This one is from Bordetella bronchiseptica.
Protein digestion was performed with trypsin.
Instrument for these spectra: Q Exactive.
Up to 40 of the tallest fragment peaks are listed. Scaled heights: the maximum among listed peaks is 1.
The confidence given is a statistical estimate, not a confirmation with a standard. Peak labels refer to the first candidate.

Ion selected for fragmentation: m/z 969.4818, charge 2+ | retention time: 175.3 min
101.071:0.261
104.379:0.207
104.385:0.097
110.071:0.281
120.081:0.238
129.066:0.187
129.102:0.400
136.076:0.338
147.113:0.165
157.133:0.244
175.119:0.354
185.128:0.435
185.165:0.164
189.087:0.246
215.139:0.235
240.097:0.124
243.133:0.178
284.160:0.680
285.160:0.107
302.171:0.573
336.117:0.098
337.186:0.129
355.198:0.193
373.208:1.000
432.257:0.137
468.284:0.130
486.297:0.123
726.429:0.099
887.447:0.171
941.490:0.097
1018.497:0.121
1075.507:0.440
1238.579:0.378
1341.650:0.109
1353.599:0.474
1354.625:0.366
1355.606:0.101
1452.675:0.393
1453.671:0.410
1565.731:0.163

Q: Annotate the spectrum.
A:
y1 +R: 175.119
y4 +SVA: 432.257
y8: 887.447
y9 +M: 1018.497
y10 +G: 1075.507
y11 +Y: 1238.579
y12 +D: 1353.599
y13 +V: 1452.675
b2 +ST: 189.087
b3 +I: 302.171
b4 +A: 373.208
b5 +I: 486.297
b3-H2O: 284.160
b4-H2O: 355.198
b5-H2O: 468.284
int. IA-CO: 157.133
int. IA: 185.128
int. TI: 215.139
int. DYG: 336.117
Imm-H: 110.071
Imm-F: 120.081
Imm-Y: 136.076
y13 isotope: 1453.671

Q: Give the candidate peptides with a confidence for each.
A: STIAIVDYGMGNFHSVAR (0.99)

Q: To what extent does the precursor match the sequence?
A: Taking 969.4805 as the calculated m/z, the error equals +1.3 ppm.

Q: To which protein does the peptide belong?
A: Imidazole glycerol phosphate synthase subunit HisH (hisH, Q7WDY1), residues 2 to 19.